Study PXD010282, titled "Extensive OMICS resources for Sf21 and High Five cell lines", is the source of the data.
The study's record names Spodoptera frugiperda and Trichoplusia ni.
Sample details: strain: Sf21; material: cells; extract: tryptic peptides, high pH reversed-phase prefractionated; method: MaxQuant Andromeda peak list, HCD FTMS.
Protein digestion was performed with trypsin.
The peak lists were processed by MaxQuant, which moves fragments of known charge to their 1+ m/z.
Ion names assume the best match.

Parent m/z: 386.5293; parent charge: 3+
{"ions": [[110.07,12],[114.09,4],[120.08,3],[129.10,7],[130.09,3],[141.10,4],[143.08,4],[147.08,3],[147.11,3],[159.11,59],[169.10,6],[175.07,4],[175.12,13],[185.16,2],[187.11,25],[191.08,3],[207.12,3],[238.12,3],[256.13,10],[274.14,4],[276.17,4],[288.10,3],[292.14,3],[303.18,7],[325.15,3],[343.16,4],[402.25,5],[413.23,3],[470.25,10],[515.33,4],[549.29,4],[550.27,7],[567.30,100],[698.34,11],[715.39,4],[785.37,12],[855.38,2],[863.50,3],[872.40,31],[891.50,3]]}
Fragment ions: imm. H = 110.07; int SS-CO = 147.08; a2 = 159.11; b2-H2O = 169.10; int SS = 175.07; y1 = 175.12; b2 = 187.11; y3++ = 207.12; int SVS-H2O = 256.13; int SVS = 274.14; y2 = 276.17; int PGH = 292.14; y3 = 413.23; y4 = 470.25; y5-H2O = 549.29; y5-NH3 = 550.27; y5 = 567.30; y6 = 698.34; y7 = 785.37; y8-NH3 = 855.38; y8 = 872.40
Candidates, best first:
1. VSVSSMPGHTR (secure)
Share of listed intensity explained: 82% | Bond coverage: 9 of 10 | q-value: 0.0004 | Neutral mass: 1156.566 Da | Order not fixed by the main ion series: V1-S2